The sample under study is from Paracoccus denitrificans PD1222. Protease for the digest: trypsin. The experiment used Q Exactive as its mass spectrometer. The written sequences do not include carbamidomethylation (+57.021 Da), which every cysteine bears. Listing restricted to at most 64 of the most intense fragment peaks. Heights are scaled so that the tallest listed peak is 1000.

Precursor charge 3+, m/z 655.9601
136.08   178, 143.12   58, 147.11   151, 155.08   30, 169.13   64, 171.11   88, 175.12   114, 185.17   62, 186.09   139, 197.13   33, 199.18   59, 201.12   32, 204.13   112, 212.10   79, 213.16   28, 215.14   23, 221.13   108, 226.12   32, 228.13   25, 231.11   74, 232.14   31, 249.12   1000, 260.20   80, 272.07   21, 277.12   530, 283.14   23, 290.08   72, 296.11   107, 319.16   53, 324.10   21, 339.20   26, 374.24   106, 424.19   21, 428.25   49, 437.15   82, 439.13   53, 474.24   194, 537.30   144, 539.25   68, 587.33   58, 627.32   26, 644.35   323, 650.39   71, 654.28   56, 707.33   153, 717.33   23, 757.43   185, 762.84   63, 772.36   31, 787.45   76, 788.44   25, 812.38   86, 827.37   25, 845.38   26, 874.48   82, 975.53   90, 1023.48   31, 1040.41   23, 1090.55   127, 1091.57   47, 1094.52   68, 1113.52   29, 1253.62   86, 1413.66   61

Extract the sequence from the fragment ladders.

With m/z 655.9601 and charge 3+, the precursor has a neutral mass of 1964.858 Da.

Start at 19.018 (water plus a proton) and follow the y series from the C-terminus:
y1 147.11: +128.09 = K
y2 260.20: +113.09 = L/I
y3 374.24: +114.04 = N
y4 537.30: +163.06 = Y
y5 650.39: +113.09 = L/I
y6 787.45: +137.06 = H
y7 874.48: +87.03 = S
y8 975.53: +101.05 = T
y9 1090.55: +115.02 = D
y10 1253.62: +163.07 = Y
y11 1413.66: +160.04 = C(+57.02)
Going from the last y ion to the whole peptide (MH+): 552.21 = unidentified residues

b series, read from the N-terminus, beginning at a proton (1.007):
b2 277.12: +276.11 = a gap (could be E + F, in either order)
b3 424.19: +147.07 = F

Joining the ladders at b 424.19 and y 1413.66: 129.02 = E

Putting the steps together: [276.11]FECYDTSHLYNLK. This is not a full sequence. Any L could be I.

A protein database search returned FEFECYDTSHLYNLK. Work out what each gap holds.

FE weighs 276.111, for the gap of 276.11.
The whole peptide comes to 1964.861 Da, against 1964.858 measured.

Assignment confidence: 99%
Assignments: 136.08 = immonium Y, 147.11 = y1, 228.13 = internal NL, 249.12 = a2, 260.20 = y2, 272.07 = internal EC-H2O, 277.12 = b2, 290.08 = internal EC, 296.11 = internal CY-CO, 324.10 = internal CY, 374.24 = y3, 424.19 = b3, 437.15 = internal FEC, 439.13 = internal CYD, 537.30 = y4, 627.32 = y10++, 650.39 = y5, 707.33 = y11++, 762.84 = y12-H2O++, 787.45 = y6, 845.38 = y13++, 874.48 = y7, 975.53 = y8, 1090.55 = y9, 1253.62 = y10, 1413.66 = y11